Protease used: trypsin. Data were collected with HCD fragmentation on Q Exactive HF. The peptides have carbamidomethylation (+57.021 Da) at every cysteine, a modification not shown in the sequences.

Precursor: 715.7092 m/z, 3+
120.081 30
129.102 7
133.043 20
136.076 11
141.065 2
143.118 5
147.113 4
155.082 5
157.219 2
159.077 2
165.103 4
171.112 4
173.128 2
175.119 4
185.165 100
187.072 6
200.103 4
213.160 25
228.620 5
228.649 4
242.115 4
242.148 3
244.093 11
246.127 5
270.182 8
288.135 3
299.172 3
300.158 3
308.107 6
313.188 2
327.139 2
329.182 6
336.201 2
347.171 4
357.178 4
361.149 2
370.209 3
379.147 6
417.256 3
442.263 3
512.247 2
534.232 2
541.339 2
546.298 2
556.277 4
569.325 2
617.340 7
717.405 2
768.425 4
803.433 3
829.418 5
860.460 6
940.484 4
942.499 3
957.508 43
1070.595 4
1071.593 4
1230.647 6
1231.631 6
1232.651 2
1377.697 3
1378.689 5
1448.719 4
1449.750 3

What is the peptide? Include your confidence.
* VIGEGLQAFCIPGSVAENRK - high, 99%

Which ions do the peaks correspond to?
147.113,y1
417.256,y3
546.298,y4
617.340,y5
803.433,y7
860.460,y8
957.508,y9
1070.595,y10
1377.697,y12
1448.719,y13
213.160,b2
270.182,b3
569.325,b6
768.425,b8
129.102,y1-H2O
940.484,y9-NH3
185.165,a2
143.118,int. IG-CO
155.082,int. PG
159.077,int. GE-CO
171.112,int. IG
187.072,int. GE
200.103,int. QA
242.115,int. PGS
242.148,int. LQ
244.093,int. EN
299.172,int. GLQ
300.158,int. IGE
308.107,int. FC
313.188,int. LQA
347.171,int. QAF
357.178,int. IGEG
370.209,int. GLQA
120.081,immonium F
133.043,immonium C(cam)
1071.593,y10 M+1

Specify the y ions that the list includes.
y1, y3, y4, y5, y7, y8, y9, y10, y12 and y13.

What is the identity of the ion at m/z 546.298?
For m/z 546.298, the assignment is y4: the last 4 residues (ENRK), charge 1+.

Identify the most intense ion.
For m/z 185.165, the assignment is a2: the first 2 residues (VI), charge 1+, minus CO.

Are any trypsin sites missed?
Missed after R19; count 1.